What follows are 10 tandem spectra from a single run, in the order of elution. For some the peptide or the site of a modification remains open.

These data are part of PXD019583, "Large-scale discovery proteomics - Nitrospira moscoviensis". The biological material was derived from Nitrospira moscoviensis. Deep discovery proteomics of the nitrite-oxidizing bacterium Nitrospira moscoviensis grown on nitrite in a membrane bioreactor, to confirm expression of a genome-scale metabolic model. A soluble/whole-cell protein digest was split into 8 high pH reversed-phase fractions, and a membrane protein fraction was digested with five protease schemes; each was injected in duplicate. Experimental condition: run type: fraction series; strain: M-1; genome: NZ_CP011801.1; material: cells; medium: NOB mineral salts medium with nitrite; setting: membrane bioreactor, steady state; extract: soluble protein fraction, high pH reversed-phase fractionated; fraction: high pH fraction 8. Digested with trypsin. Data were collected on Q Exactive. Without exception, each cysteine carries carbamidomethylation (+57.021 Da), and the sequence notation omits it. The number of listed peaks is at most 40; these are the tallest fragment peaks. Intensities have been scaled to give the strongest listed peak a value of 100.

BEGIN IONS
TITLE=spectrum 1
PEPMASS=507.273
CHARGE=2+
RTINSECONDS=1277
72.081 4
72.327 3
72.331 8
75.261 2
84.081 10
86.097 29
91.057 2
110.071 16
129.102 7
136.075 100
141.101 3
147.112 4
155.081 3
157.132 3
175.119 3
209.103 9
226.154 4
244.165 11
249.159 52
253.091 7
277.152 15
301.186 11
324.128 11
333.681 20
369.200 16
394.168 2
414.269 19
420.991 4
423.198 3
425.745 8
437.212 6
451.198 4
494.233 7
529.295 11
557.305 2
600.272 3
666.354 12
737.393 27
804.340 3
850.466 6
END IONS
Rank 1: YLAHDLGPK
Confidence: confident
Alternative assignments: none
Order not fixed by the main ion series: none
Ion assignments:
  84.081 imm. K-NH3
  86.097 imm. L/I
  110.071 imm. H
  129.102 y(1)-H2O+
  136.075 imm. Y
  147.112 y(1)+
  155.081 int GP
  209.103 int AH
  226.154 y(2)-H2O+
  244.165 y(2)+
  249.159 a(2)+
  253.091 int HD
  277.152 b(2)+
  301.186 y(3)+
  324.128 int AHD
  333.681 y(6)++
  369.200 y(7)++
  414.269 y(4)+
  423.198 int HDLG
  425.745 y(8)++
  437.212 int LAHD
  529.295 y(5)+
  600.272 b(5)+
  666.354 y(6)+
  737.393 y(7)+
  850.466 y(8)+

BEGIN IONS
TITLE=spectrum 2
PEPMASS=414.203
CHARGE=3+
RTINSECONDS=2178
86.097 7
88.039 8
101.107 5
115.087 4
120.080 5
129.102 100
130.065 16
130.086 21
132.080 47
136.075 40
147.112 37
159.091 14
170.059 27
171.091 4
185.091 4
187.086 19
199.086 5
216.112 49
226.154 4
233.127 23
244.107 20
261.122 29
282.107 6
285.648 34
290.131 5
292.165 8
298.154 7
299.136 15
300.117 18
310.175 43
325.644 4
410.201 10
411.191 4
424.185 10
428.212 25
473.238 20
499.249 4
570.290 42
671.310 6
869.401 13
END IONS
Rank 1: GWKPSDPYYK
Confidence: confident
Alternative assignments: none
Order not fixed by the main ion series: G1-W2, P4-D6
Ion assignments:
  88.039 imm. D
  101.107 imm. K
  129.102 y(1)-H2O+
  130.086 y(1)-NH3+
  136.075 imm. Y
  147.112 y(1)+
  159.091 imm. W
  185.091 int PS
  216.112 a(2)+
  226.154 int KP
  233.127 int PY-CO
  244.107 b(2)+
  261.122 int PY
  282.107 int PSD-H2O
  285.648 y(4)++
  292.165 y(2)-H2O+
  300.117 int PSD
  310.175 y(2)+
  424.185 int PYY
  428.212 int KPSD
  473.238 y(3)+
  499.249 y(8)++
  570.290 y(4)+
  671.310 b(6)+
  869.401 y(7)+

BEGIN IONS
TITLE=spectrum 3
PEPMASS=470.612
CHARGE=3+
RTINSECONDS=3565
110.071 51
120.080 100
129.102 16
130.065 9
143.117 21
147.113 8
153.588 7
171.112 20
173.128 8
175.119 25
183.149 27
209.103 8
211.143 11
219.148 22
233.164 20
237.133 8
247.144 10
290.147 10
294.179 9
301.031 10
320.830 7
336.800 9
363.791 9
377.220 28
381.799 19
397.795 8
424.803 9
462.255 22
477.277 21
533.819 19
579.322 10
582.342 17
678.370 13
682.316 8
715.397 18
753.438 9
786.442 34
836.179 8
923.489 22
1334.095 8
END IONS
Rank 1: VFPITVPPLRDR
Confidence: confident
Alternative assignments: none
Order not fixed by the main ion series: V1-F2, T5-V6, P7-R10
Ion assignments:
  120.080 imm. F
  175.119 y(1)+
  219.148 a(2)+
  247.144 b(2)+
  290.147 y(2)+
  294.179 int VPP
  377.220 y(6)++
  477.277 y(8)++
  533.819 y(9)++
  579.322 int PPLRD
  582.342 y(10)++
  753.438 y(6)+

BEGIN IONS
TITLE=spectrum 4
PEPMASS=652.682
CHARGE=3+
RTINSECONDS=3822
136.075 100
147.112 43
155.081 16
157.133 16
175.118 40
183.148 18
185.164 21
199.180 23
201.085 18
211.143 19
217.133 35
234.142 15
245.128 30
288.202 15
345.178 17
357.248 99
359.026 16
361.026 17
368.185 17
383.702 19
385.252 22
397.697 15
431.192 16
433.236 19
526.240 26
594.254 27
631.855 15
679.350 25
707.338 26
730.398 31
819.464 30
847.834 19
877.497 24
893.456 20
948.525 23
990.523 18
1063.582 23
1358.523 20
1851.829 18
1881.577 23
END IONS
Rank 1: YDKHHLVPFGEYIPLK
Confidence: probable
Alternative assignments: none
Order not fixed by the main ion series: Y1-L6, G10-I13, P14-L15
Ion assignments:
  136.075 imm. Y
  147.112 y(1)+
  357.248 y(3)+
  397.697 b(6)++
  431.192 int PFGE
  526.240 b(4)-H2O+
  594.254 int PFGEY
  707.338 int PFGEYI
  819.464 y(7)+
  893.456 b(7)+
  948.525 y(8)-H2O+
  990.523 b(8)+
  1063.582 y(9)+

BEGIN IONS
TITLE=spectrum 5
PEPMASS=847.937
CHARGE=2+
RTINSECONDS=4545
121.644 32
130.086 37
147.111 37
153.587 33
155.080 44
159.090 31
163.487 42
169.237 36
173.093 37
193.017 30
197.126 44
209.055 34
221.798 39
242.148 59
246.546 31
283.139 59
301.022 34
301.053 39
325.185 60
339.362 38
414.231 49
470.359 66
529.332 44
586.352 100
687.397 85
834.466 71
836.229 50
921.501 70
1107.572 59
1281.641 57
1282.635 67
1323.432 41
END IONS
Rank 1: GALTASSWSFTGPVSVK
Confidence: confident
Alternative assignments: none
Order not fixed by the main ion series: G1-L3, T4-A5, P13-V16
Ion assignments:
  130.086 y(1)-NH3+
  147.111 y(1)+
  155.080 int GP
  159.090 imm. W
  197.126 int PV
  242.148 b(3)+
  325.185 b(4)-H2O+
  414.231 b(5)+
  529.332 y(5)+
  586.352 y(6)+
  687.397 y(7)+
  834.466 y(8)+
  921.501 y(9)+
  1107.572 y(10)+
  1281.641 y(12)+
  1282.635 y(12)+ 13C

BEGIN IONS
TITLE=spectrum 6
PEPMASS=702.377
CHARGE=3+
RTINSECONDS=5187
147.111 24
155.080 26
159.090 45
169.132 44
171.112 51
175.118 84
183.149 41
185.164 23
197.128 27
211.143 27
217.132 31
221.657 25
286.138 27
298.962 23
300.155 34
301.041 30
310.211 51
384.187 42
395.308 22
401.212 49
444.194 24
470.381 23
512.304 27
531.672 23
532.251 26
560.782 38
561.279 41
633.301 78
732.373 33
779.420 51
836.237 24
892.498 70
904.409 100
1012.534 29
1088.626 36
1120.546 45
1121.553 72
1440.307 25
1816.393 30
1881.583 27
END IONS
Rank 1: AAFPHVGVLPVIGDVTMPER
Confidence: probable
Alternative assignments: none
Order not fixed by the main ion series: A1-V8, P10-V11, G13-D14, P18-E19
Ion assignments:
  175.118 y(1)+
  286.138 int IGD
  310.211 int VLP
  384.187 y(3)-NH3+
  401.212 y(3)+
  444.194 y(8)-NH3++
  532.251 y(4)+
  633.301 y(5)+
  732.373 y(6)+
  779.420 b(8)+
  892.498 b(9)+
  904.409 y(8)+
  1088.626 b(11)+

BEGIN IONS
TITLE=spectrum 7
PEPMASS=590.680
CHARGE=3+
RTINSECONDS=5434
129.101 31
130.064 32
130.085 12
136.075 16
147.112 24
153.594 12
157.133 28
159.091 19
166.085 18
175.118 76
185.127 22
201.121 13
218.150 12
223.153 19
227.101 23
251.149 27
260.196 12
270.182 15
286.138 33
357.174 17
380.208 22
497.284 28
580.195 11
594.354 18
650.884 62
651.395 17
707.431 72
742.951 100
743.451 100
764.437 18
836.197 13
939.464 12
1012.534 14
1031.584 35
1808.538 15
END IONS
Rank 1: GDIALLRPGLSFLIER
Confidence: probable
Alternative assignments: none
Order not fixed by the main ion series: G1-I3, P8-L10, S11-E15
Ion assignments:
  157.133 int IA-CO
  175.118 y(1)+
  185.127 int IA
  201.121 int LS
  286.138 b(3)+
  357.174 b(4)+
  594.354 y(10)++
  650.884 y(11)++
  707.431 y(12)++
  742.951 y(13)++
  743.451 y(13)++ 13C
  764.437 y(6)+
  1031.584 y(9)+

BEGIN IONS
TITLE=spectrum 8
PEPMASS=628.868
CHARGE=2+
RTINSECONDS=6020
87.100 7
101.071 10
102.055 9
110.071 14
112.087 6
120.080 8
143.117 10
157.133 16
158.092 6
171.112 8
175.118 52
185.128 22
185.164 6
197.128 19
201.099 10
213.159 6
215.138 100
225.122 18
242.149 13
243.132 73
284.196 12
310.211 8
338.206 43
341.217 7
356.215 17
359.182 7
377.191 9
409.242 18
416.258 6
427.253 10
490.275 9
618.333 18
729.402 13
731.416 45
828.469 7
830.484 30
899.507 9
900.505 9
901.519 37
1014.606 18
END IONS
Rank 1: ELLGSRVGLANK
Confidence: possible
Alternative assignments: none
Ion assignments:
  102.055 a(1)+
  112.087 imm. R-NH3
  143.117 int LG-CO
  157.133 int LA-CO
  171.112 int LG
  185.128 int LA
  215.138 a(2)+
  225.122 b(2)-H2O+
  242.149 int GLA
  243.132 b(2)+
  284.196 int LLG
  338.206 b(3)-H2O+
  341.217 int VGLA
  356.215 b(3)+
  490.275 b(10)-NH3++
  901.519 y(9)+
  1014.606 y(10)+

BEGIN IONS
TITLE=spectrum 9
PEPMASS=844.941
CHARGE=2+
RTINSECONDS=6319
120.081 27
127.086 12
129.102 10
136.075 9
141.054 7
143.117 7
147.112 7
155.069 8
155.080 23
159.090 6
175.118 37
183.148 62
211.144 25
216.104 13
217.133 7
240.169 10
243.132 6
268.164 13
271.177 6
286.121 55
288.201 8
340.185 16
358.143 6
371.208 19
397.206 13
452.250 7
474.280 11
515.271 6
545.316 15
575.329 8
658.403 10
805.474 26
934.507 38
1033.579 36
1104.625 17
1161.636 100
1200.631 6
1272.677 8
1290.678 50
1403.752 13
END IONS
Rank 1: MGPLEGAVEFIAWLR
Confidence: confident
Alternative assignments: none
Order not fixed by the main ion series: M1-P3
Ion assignments:
  120.081 imm. F
  127.086 int GP-CO
  155.080 int GP
  159.090 imm. W
  175.118 y(1)+
  183.148 int PL-CO
  211.144 int PL
  243.132 int LE
  268.164 int GPL
  271.177 y(2)-NH3+
  286.121 b(3)+
  288.201 y(2)+
  340.185 int PLE
  371.208 int IAW
  397.206 int GPLE
  474.280 y(3)+
  545.316 y(4)+
  658.403 y(5)+
  805.474 y(6)+
  934.507 y(7)+
  1033.579 y(8)+
  1104.625 y(9)+
  1161.636 y(10)+
  1272.677 y(11)-H2O+
  1290.678 y(11)+
  1403.752 y(12)+

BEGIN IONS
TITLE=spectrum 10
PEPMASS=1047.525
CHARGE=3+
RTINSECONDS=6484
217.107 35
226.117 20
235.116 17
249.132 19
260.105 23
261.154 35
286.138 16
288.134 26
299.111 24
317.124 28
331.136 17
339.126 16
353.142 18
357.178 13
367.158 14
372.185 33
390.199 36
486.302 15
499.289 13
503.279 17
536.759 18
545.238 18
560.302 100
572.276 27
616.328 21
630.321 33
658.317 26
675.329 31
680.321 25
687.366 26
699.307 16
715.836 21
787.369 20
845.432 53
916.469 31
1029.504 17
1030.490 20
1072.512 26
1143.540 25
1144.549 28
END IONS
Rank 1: VCGASDLVSILSLGELYVSDFLDAPDKEK
Confidence: possible
Alternative assignments: none
Ion assignments:
  260.105 b(2)+
  317.124 b(3)+
  616.328 y(5)+
  687.366 y(6)+